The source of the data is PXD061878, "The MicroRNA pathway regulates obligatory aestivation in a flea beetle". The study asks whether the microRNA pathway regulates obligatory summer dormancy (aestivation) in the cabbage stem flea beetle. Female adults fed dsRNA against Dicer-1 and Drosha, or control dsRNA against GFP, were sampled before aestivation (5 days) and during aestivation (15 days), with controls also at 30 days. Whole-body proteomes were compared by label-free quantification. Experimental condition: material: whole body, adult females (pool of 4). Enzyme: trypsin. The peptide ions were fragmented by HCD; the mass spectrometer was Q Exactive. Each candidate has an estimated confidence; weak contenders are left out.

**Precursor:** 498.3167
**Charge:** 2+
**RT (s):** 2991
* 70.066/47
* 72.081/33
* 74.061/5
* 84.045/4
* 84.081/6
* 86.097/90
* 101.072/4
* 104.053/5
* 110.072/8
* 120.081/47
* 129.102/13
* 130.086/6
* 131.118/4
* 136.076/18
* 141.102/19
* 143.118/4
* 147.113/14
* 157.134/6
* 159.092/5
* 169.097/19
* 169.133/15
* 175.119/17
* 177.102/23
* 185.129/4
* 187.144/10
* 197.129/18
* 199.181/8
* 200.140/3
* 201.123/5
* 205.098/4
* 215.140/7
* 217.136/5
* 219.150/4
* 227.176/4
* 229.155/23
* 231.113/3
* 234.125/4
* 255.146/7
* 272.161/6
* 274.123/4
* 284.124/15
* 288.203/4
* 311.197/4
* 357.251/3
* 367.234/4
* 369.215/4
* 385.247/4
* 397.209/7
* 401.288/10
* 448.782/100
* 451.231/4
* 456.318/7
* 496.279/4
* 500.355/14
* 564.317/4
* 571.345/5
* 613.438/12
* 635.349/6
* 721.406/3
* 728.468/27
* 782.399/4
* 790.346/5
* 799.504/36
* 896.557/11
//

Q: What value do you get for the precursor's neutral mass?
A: Using (m/z − 1.00728) × 2, the mass is 994.619 Da.

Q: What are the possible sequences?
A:
* VPADLVLLR (confidence 0.99)

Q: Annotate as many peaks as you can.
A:
- 70.066: imm. P
- 72.081: imm. V
- 86.097: imm. L/I
- 141.102: int(PA-CO)
- 169.097: int(PA)
- 169.133: a2
- 175.119: y1
- 197.129: b2
- 199.181: int(LL-CO)
- 227.176: int(LL)
- 284.124: int(PAD)
- 288.203: y2
- 397.209: int(PADL)
- 401.288: y3
- 448.782: y8(2+)
- 496.279: b5
- 500.355: y4
- 613.438: y5
- 728.468: y6
- 799.504: y7
- 896.557: y8

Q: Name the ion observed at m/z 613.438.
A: m/z 613.438 represents y5, namely the last 5 residues (LVLLR), charge 1+.

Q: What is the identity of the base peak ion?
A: m/z 448.782 = y8(2+); the last 8 residues (PADLVLLR), charge 2+.

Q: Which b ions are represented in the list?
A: b2 and b5.

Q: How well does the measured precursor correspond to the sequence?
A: The error is +1.3 ppm relative to the theoretical m/z of 498.3160.